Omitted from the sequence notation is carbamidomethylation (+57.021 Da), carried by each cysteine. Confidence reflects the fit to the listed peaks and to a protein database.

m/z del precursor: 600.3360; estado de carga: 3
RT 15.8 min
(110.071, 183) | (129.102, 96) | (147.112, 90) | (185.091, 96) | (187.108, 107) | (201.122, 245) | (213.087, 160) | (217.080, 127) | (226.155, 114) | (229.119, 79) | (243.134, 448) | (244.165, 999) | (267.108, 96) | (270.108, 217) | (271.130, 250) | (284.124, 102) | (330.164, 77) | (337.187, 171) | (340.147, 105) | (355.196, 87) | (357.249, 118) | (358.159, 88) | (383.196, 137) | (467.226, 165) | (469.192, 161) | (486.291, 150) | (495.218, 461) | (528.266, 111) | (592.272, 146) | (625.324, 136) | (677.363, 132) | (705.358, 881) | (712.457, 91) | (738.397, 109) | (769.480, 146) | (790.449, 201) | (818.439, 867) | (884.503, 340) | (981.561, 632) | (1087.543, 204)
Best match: DLEHPLLPDGILEIPK
Probability: 99%
PTMs: none | Molecular formula: C83H135N19O25 | Calculated mass: 1797.9877 Da | Error: -0.8 ppm | Share of listed intensity explained: 84% | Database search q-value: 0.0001 | Observed mass: 1797.986 Da
Peak annotations:
110.071,imm(H)
129.102,y1-H2O
147.112,y1
185.091,internal-PD-CO
201.122,a2
213.087,internal-PD
226.155,y2-H2O
229.119,b2
243.134,internal-LE
244.165,y2
267.108,internal-EH
270.108,internal-PDG
330.164,a3
340.147,b3-H2O
357.249,y3
358.159,b3
467.226,a4
486.291,y4
495.218,b4
592.272,b5
677.363,a6
705.358,b6
712.457,y6
769.480,y7
790.449,a7
818.439,b7
884.503,y8
981.561,y9
1087.543,b10

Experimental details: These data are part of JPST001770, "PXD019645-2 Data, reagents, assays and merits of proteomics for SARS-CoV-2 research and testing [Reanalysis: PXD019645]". enzyme=trypsin. Instrument for these spectra: Orbitrap Fusion Lumos.